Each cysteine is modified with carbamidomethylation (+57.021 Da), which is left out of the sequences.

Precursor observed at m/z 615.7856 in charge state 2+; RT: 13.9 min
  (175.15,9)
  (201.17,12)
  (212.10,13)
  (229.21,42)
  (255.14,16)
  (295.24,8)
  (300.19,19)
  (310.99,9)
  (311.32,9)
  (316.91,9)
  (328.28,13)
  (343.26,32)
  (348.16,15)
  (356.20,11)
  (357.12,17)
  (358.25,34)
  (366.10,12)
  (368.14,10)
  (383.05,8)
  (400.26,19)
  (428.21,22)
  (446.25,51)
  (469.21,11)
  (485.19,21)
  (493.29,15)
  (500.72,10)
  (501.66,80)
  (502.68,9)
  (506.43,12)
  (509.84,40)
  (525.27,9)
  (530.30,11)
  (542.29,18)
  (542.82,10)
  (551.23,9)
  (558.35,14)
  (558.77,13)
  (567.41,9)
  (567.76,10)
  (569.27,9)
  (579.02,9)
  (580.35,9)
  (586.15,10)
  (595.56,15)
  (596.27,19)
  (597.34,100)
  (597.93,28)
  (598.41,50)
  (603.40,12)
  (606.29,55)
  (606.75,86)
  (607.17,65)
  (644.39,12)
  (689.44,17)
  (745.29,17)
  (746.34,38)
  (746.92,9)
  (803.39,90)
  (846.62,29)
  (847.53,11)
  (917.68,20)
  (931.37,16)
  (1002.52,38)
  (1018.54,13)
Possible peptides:
1) VEAQGGAGDEAAR (confidence 0.99)
Modified residues: none
Calculated mass: 1229.5636 Da
Precursor mass error: -5.7 ppm
Cleavages seen: 7 of 12
Protein: PH domain-containing protein (AB1Y20_013426, A0AB34IFK5)
Position in protein: 220-232
Measured neutral mass: 1229.557 Da
Peaks accounted for:
  (175.15,9) (y1)
  (201.17,12) (a2)
  (212.10,13) (unassigned)
  (229.21,42) (b2)
  (255.14,16) (unassigned)
  (295.24,8) (unassigned)
  (300.19,19) (b3)
  (310.99,9) (unassigned)
  (311.32,9) (unassigned)
  (316.91,9) (unassigned)
  (328.28,13) (unassigned)
  (343.26,32) (unassigned)
  (348.16,15) (unassigned)
  (356.20,11) (unassigned)
  (357.12,17) (unassigned)
  (358.25,34) (unassigned)
  (366.10,12) (unassigned)
  (368.14,10) (unassigned)
  (383.05,8) (unassigned)
  (400.26,19) (a4)
  (428.21,22) (b4)
  (446.25,51) (y4)
  (469.21,11) (unassigned)
  (485.19,21) (b5)
  (493.29,15) (unassigned)
  (500.72,10) (unassigned)
  (501.66,80) (y11++)
  (502.68,9) (unassigned)
  (506.43,12) (unassigned)
  (509.84,40) (unassigned)
  (525.27,9) (b6-NH3)
  (530.30,11) (unassigned)
  (542.29,18) (b6)
  (542.82,10) (unassigned)
  (551.23,9) (unassigned)
  (558.35,14) (unassigned)
  (558.77,13) (unassigned)
  (567.41,9) (unassigned)
  (567.76,10) (unassigned)
  (569.27,9) (unassigned)
  (579.02,9) (unassigned)
  (580.35,9) (unassigned)
  (586.15,10) (unassigned)
  (595.56,15) (unassigned)
  (596.27,19) (b7-NH3)
  (597.34,100) (unassigned)
  (597.93,28) (unassigned)
  (598.41,50) (unassigned)
  (603.40,12) (unassigned)
  (606.29,55) (unassigned)
  (606.75,86) (precursor-H2O++)
  (607.17,65) (unassigned)
  (644.39,12) (unassigned)
  (689.44,17) (y7)
  (745.29,17) (unassigned)
  (746.34,38) (y8)
  (746.92,9) (unassigned)
  (803.39,90) (y9)
  (846.62,29) (unassigned)
  (847.53,11) (unassigned)
  (917.68,20) (unassigned)
  (931.37,16) (y10)
  (1002.52,38) (y11)
  (1018.54,13) (unassigned)

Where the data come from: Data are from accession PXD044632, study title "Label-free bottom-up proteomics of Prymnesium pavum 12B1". Origin (species): Prymnesium parvum. Recorded for this sample: strain: 12B1; material: lyophilized cell pellet; extract: tryptic peptides (urea/SDS lysate). Digested with trypsin. The instrument in this experiment was Orbitrap Fusion; ions were fragmented by CID. The fragment scans are low resolution (about ±0.5 m/z).